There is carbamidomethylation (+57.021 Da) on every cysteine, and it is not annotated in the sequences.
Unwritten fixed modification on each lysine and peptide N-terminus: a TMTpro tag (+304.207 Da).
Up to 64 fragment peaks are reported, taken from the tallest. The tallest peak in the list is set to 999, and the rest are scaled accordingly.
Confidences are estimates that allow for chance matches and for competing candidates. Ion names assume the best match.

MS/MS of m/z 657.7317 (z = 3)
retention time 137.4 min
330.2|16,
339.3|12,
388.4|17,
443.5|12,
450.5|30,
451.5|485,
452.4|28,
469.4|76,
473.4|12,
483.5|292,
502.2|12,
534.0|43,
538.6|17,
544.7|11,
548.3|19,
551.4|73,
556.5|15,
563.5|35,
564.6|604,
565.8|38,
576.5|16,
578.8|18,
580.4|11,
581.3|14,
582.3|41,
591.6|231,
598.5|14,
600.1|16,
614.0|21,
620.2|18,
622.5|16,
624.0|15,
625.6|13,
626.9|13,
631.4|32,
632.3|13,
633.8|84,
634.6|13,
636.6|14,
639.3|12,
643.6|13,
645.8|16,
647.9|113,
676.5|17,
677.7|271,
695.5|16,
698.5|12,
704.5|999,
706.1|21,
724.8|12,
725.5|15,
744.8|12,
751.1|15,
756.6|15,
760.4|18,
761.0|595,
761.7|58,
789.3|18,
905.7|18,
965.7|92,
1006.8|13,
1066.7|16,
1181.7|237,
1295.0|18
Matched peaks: 451.5 (y1), 564.6 (y2), 677.7 (y3), 452.4 (b1), 551.4 (b2), 965.7 (b6), 483.5 (b6++), 534.0 (b7++), 1181.7 (b8), 591.6 (b8++), 647.9 (b9++), 704.5 (b10++), 582.3 (b8-H2O++)
Candidate: FVFD[Dehydrated]AVTDIIIK
Confidence: highly likely
Formula: C83[13C]14H153N15[15N]4O23
Precursor error: -0.3 ppm
Share of listed intensity explained: 69%

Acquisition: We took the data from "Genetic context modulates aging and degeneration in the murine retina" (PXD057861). Organism: Mus musculus. Recorded for this sample: material: retina; mixed conditions: nine mouse strains at 4, 12 and 18 months, both sexes, plus pooled carrier channel. Enzyme: trypsin. Peptides were fragmented with CID and the spectra were recorded on Orbitrap Eclipse. Fragment m/z values are accurate only to about 0.5.